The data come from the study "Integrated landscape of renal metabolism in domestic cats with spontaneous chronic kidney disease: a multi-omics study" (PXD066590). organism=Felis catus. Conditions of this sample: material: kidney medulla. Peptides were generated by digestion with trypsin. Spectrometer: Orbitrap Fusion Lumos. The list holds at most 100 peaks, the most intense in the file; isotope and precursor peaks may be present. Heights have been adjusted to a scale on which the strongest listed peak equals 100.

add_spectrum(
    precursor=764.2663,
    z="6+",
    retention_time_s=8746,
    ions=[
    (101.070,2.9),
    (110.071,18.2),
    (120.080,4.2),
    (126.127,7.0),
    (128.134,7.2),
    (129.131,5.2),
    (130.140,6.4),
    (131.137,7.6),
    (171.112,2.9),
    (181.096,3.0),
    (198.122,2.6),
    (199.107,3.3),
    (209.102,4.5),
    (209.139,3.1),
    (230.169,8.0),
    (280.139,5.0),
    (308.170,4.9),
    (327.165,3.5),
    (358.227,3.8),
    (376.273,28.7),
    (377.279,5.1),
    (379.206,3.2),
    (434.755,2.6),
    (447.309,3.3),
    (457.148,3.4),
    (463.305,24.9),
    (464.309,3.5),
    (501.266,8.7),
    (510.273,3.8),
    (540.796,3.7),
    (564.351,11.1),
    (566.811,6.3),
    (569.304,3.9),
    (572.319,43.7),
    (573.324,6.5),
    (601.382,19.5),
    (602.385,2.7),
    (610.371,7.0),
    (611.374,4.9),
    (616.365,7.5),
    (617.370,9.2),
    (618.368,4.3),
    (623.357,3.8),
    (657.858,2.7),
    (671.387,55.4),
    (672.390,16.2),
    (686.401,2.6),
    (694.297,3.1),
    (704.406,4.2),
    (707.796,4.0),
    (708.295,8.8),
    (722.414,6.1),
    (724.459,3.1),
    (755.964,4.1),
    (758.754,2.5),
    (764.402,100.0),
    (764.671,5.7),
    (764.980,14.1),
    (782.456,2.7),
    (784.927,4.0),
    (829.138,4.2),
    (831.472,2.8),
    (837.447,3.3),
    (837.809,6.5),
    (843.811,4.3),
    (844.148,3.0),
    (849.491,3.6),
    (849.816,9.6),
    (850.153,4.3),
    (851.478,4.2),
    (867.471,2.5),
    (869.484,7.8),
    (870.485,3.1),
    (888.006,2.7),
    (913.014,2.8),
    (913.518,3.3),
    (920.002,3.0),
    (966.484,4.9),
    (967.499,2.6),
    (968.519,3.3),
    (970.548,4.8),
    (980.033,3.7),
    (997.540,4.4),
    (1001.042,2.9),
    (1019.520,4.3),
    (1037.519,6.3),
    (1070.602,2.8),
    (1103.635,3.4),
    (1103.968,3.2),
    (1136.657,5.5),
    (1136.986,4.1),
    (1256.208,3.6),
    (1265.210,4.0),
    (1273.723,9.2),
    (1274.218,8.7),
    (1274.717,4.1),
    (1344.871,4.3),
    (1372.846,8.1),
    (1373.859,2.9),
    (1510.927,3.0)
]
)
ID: (+229.16)-QVDVPTQTGAFGILAAHVPTLQVLRPGLVVVHAEDGTTSK(+229.16)
Probability correct: 0.90
Alternative assignments: nothing close
Modifications: a TMT 6/10/11-plex tag on the N-terminus and a TMT 6/10/11-plex tag on K40
Mass error: +0.2 ppm
Intensity explained: 51%
Stretches of unproven order: V2-D3, P5-T6, T8-H17, P19-H32, G36-T37
Ion assignments:
mz,ion
101.07,immonium Q
110.07,immonium H
120.08,immonium F
126.13,reporter
128.13,reporter
129.13,reporter
130.14,reporter
131.14,reporter
171.11,int(GI)
181.10,int(PT-H2O)
199.11,int(PT)
209.10,int(AH)
230.17,cleaved tag
280.14,int(AAH)
308.17,int(AHV)
327.17,int(PTQ)
358.23,b1
376.27,y1
377.28,y1 iso1
379.21,int(AAHV)
463.31,y2
464.31,y2 iso1
564.35,y3
572.32,b3
573.32,b3 iso1
671.39,b4
672.39,b4 iso1
704.41,y5-H2O
722.41,y5
837.45,y6
849.49,y22^3+
851.48,b6-H2O
869.48,b6
870.49,b6 iso1
966.48,y7
968.52,b17^2+
997.54,b7
1019.52,y8-H2O
1037.52,y8
1265.21,y22-NH3^2+
1273.72,y22^2+
1274.22,y22^2+ iso1
1274.72,y22^2+ iso2